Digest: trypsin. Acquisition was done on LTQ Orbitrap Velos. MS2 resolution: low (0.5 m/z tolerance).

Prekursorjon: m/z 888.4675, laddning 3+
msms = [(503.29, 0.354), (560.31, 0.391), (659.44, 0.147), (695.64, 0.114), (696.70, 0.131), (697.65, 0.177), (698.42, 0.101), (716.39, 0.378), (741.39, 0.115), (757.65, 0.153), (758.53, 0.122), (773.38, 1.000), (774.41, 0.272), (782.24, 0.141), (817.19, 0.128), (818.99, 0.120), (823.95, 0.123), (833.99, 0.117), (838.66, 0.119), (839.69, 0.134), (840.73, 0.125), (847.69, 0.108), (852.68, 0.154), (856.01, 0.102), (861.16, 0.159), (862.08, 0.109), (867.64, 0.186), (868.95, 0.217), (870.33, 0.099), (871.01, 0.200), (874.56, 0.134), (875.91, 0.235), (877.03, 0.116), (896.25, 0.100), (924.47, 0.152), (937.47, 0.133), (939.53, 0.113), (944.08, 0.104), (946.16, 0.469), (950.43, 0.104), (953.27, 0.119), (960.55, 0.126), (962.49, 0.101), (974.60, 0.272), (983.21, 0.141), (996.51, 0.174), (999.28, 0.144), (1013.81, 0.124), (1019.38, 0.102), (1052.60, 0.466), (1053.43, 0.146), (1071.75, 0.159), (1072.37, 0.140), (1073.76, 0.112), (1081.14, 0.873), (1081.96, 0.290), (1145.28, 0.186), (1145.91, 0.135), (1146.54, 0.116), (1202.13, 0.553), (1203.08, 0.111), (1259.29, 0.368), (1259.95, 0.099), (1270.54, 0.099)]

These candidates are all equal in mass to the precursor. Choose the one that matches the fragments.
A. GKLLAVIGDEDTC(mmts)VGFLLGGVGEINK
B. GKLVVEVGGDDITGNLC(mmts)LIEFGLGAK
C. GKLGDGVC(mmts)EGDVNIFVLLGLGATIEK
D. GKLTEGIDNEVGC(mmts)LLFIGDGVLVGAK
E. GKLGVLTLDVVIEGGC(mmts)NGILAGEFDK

Choose A, GKLLAVIGDEDTC(mmts)VGFLLGGVGEINK. The number of matched b and y ions is 18 for A, 6 for B, 4 for C, 7 for D and 6 for E.

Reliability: 0.99
Interpreted peaks: {"y4": 503.29, "y5": 560.31, "y6": 659.44, "y7": 716.39, "y8": 773.38, "y8 iso1": 774.41, "b18²⁺": 946.16, "b19²⁺": 974.60, "b10": 996.51, "b21²⁺": 1052.60, "b22²⁺": 1081.14, "y11": 1146.54, "b24²⁺": 1202.13, "b25²⁺": 1259.29}